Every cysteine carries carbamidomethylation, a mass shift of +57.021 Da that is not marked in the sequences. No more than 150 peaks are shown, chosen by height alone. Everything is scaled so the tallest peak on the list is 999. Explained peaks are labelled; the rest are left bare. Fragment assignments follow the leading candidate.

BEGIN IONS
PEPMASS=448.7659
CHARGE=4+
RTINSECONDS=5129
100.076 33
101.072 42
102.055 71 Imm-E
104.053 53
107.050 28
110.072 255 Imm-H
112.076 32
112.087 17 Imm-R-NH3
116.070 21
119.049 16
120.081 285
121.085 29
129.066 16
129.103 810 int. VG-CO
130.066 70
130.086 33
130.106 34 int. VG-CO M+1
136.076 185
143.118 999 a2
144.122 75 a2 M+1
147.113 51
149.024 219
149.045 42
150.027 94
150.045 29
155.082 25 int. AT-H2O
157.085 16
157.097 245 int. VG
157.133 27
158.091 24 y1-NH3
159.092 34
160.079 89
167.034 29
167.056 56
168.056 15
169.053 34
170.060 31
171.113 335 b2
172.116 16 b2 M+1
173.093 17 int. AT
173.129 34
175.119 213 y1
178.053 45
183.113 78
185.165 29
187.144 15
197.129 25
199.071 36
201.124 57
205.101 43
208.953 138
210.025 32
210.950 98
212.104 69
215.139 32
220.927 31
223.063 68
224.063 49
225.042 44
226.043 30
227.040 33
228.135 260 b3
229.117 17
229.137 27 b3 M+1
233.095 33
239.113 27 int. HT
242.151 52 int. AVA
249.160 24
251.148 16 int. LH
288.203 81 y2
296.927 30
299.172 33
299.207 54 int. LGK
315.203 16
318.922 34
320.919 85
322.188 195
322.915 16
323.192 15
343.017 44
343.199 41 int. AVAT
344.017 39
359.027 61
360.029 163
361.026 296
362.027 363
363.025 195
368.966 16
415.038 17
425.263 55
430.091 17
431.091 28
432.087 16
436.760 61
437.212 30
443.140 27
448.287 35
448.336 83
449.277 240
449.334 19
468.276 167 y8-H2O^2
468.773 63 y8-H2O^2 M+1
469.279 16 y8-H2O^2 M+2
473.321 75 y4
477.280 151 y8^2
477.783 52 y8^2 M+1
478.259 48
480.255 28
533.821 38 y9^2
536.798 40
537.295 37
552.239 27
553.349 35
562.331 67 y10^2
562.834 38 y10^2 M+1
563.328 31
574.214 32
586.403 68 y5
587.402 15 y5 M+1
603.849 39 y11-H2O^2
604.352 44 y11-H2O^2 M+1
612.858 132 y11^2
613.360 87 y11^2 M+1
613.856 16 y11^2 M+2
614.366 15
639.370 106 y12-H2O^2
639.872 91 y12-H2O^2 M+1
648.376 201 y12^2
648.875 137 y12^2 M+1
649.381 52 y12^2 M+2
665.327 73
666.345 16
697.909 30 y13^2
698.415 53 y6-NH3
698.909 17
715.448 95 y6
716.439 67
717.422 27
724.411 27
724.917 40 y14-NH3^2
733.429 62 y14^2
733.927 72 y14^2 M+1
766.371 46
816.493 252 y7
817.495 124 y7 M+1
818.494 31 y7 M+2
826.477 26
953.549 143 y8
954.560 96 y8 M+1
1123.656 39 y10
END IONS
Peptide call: AVGVAVATGLHTELGKIR
Confidence: very high
Other candidates: none
Modifications: none
Precursor error: -1.2 ppm
Matched intensity: 54%
Protein: Sarcoplasmic/endoplasmic reticulum calcium ATPase 3 (ATP2A3, Q93084)
Residues: 219-236
Taxon: Homo sapiens
Residues whose order the peaks leave open: A1-V2, G15-K16

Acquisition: Taxon: Homo sapiens. Sample conditions: material: peripheral blood mononuclear cells; treatment: untreated control; extract: cytoplasmic proteins; method: LC-MS/MS, Q Exactive. The protein sample was treated with trypsin for digestion. Precursors were fragmented using HCD.